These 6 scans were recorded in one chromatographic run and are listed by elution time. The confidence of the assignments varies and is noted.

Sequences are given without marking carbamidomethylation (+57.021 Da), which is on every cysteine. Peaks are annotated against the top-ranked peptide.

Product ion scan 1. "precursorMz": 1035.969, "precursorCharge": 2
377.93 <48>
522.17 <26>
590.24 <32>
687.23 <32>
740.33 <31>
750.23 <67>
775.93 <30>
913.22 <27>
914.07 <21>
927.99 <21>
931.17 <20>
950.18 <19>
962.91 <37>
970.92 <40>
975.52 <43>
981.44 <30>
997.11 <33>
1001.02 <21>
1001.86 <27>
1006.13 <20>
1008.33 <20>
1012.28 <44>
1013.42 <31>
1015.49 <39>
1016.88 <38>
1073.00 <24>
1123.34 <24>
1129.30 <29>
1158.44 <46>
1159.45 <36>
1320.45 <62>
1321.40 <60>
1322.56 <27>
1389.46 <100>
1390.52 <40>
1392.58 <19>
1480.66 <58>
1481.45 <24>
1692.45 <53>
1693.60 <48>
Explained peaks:
  377.93 y3
  522.17 a4
  590.24 y5
  687.23 b5
  750.23 y6
  913.22 y7 or b7-17
  1012.28 y8
  1013.42 y8 iso1
  1123.34 y9-17
  1320.45 b10
  1321.40 b10 iso1
  1480.66 b11
  1692.45 b13
  1693.60 b13 iso1
Leading candidate: RFVFHNEQVYCPDCAK picked at isotope +1
Probability correct: 0.30
Other possibilities: RFVFHN[Deamidated]EQVYCPDCAK (prob. 0.30)

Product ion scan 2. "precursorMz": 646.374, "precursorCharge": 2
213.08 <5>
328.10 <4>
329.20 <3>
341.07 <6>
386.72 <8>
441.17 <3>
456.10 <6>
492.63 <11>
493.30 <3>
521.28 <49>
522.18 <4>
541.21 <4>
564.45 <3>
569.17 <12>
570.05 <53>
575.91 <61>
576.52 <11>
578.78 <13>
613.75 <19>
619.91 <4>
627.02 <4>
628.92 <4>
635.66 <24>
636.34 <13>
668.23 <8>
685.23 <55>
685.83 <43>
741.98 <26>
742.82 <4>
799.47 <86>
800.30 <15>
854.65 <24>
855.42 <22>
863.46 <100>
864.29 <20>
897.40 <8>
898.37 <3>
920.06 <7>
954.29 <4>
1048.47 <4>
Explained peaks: nothing assigned
Leading candidate: no confident match

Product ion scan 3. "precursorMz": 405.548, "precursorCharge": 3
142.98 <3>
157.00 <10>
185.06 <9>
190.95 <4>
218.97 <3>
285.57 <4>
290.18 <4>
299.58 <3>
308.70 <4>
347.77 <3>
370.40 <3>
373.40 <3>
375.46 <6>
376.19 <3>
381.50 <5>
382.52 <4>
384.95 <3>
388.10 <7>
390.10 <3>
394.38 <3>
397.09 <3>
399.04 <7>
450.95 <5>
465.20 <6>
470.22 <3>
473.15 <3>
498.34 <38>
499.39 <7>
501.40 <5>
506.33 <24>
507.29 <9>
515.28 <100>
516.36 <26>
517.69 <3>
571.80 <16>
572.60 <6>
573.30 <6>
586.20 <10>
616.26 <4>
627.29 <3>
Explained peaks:
  157.00 a2
  185.06 b2
  308.70 y5^2
  388.10 y3
  470.22 b8^2
  506.33 y8-18^2
  515.28 y8^2
  571.80 y9^2
  616.26 y5
Leading candidate: ALEHFPMLQK picked at isotope +1
Probability correct: 0.75

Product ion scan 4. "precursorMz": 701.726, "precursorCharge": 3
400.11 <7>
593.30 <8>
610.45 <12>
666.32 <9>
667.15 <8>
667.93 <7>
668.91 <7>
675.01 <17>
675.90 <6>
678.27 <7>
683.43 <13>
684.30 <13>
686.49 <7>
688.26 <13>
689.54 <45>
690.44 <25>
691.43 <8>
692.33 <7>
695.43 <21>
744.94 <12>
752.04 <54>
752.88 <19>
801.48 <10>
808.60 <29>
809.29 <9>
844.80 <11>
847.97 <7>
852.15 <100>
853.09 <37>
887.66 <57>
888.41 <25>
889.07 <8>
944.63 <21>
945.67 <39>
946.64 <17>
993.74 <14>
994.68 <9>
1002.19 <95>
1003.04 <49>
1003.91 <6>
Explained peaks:
  610.45 y11^2
  686.49 y13-18^2
  752.04 y14^2
  808.60 y15^2
  852.15 y16^2 or b16^2
  887.66 y17^2
  944.63 y18^2
  1002.19 y19^2
Leading candidate: VN[Deamidated]NASLIGLGYTQTLRPGVK picked at isotope +1
Probability correct: 0.90
Elemental formula: C93H156N26O29

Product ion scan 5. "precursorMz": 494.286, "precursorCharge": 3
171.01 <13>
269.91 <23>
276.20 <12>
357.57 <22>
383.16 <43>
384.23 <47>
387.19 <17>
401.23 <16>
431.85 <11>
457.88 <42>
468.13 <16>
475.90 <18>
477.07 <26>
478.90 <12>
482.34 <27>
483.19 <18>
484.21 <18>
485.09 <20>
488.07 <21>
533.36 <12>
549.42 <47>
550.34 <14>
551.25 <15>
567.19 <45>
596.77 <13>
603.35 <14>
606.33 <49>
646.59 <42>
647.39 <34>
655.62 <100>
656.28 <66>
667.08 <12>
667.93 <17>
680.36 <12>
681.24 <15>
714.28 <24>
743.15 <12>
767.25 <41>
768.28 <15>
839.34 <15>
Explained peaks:
  171.01 b2
  269.91 b3
  276.20 y4^2
  357.57 b7^2
  383.16 b4
  384.23 y6^2
  401.23 b8^2
  457.88 y7^2
  549.42 y9^2
  551.25 y4
  567.19 b6
  606.33 y10^2
  655.62 y11^2
  667.93 b12^2
  714.28 b7
  767.25 y6
  768.28 y6 iso1
Leading candidate: GLVLIAFSQ[Deamidated]YLQK
Probability correct: 0.70
Other possibilities: GLVLIAFSQYLQ[Deamidated]K (prob. 0.30)

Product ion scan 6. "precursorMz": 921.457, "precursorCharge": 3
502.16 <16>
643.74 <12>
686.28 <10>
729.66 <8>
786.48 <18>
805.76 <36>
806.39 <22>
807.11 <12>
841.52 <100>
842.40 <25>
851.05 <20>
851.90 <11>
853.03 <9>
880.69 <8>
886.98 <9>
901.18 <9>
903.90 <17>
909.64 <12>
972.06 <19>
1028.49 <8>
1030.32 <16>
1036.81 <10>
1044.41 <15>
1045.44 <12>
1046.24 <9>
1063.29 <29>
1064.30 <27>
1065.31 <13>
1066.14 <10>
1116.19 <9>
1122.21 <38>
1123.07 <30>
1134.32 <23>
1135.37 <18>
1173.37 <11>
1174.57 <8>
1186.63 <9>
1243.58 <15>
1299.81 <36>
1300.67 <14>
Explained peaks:
  880.69 b18^2
  903.90 y16^2
  1122.21 y21-18^2
Leading candidate: ADNSLAVRAGGCFPGNATVRLWSGER picked at isotope +1
Probability correct: 0.35
Other possibilities: FLVAWNGAEGKFAVTCHDRTAQQR (prob. 0.10); ADN[Deamidated]SLAVRAGGCFPGNATVRLWSGER (prob. 0.05)

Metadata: Digestion enzyme: trypsin. The spectra were recorded with CID fragmentation. Expect fragment mass errors of up to 0.5 m/z.